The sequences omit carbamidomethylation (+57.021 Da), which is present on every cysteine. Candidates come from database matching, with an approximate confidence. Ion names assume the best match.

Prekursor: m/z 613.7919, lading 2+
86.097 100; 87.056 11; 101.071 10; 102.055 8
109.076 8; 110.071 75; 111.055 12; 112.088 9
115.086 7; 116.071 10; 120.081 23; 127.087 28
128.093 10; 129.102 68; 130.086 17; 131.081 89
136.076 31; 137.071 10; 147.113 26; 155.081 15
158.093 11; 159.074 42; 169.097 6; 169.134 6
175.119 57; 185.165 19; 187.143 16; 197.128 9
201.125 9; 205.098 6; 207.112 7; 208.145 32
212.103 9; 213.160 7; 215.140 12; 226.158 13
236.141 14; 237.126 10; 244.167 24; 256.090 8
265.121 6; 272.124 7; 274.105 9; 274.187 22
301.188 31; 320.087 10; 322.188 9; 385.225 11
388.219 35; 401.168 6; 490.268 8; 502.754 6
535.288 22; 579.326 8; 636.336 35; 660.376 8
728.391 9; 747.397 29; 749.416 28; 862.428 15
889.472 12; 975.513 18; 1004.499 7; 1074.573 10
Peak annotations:
86.10  immonium L/I
120.08  immonium F
129.10  y1-H2O+
130.09  y1-NH3+
131.08  a2+
147.11  y1+
159.07  b2+
244.17  y2+
256.09  b3-H2O+
274.11  b3+
301.19  y3+
388.22  y4+
535.29  y5+
636.34  y6+
749.42  y7+
1004.50  y10-CH4SO+
Candidate sequences: {"SADGM(ox)LTFSGPK": "confident, 99%"}
Chemical formula: C52H83N13O19S
Monoisotopic mass: 1225.5649 Da
Error: +3.6 ppm
Backbone bonds with an ion: 9 of 11
Protein: Alpha-crystallin A chain (Cryaa, P24622)
Position in protein: 157-168
Taxon: Mus musculus
Measured neutral mass: 1225.569 Da
Termini: one end was not made by the enzyme
Order taken from the database: S1-A2, G4-M5

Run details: Species sampled: Mus musculus. The study asks how diabetes changes the retinal proteome and O-glycoproteome in mice. Retinas from streptozotocin-induced diabetic and vehicle-treated control mice were taken 12 weeks after injection and analysed by global GeLC-MS/MS proteomics, with a separate O-glycan enriched workflow. Sample details: strain: C57BL/6J; material: retina; extract: global proteome (no glycan enrichment). The protease here was trypsin. Instrument = LTQ Orbitrap Velos; fragmentation = HCD.